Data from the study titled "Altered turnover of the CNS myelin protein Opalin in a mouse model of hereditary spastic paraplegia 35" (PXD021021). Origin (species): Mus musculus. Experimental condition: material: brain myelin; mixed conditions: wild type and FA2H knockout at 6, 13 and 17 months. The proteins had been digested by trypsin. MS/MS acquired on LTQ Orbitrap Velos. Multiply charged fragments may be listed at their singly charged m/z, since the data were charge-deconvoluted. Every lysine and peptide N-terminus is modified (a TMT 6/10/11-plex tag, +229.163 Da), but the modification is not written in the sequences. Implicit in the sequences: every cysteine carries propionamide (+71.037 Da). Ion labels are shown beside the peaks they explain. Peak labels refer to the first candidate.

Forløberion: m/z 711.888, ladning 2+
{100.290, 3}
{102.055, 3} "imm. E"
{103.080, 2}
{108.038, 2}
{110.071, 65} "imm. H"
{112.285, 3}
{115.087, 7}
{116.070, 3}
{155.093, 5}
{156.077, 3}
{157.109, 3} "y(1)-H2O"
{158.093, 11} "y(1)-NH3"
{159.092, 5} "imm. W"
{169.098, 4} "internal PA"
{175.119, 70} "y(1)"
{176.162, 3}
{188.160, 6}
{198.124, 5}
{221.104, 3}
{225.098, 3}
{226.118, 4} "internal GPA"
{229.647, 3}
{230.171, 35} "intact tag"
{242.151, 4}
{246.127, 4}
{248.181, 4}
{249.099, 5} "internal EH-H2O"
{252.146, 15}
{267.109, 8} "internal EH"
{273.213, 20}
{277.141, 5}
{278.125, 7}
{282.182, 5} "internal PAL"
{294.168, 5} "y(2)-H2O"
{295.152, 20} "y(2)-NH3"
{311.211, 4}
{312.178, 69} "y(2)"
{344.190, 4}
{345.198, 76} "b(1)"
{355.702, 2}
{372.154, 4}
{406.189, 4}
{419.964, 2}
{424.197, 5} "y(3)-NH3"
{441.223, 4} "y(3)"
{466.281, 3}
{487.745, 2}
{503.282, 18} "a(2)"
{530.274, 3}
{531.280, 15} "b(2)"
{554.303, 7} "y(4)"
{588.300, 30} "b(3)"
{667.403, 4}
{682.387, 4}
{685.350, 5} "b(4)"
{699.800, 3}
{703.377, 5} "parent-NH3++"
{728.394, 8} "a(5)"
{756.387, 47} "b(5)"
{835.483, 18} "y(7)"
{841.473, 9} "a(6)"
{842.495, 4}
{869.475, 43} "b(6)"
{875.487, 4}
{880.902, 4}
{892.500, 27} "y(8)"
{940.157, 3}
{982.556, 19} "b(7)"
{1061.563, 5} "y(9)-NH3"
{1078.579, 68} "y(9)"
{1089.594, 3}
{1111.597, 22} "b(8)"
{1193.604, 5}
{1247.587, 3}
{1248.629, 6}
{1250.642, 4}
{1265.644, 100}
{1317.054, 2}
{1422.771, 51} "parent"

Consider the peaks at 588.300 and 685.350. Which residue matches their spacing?
The distance between the peaks is 97.050, which fits the residue mass of proline (P), 97.053.

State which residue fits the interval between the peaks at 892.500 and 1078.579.
Observed 186.079, residue mass 186.079, matched to tryptophan (W).

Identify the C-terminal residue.
Arginine [R].

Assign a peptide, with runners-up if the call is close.
DWGPALLEHR (very strong, 99%)

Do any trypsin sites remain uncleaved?
No site was missed.

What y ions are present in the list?
y1, y2, y3, y4, y7, y8 and y9.

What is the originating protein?
Sodium- and chloride-dependent glycine transporter 1 (Slc6a9, P28571), residues 639 to 648.

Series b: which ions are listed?
b1, b2, b3, b4, b5, b6, b7 and b8.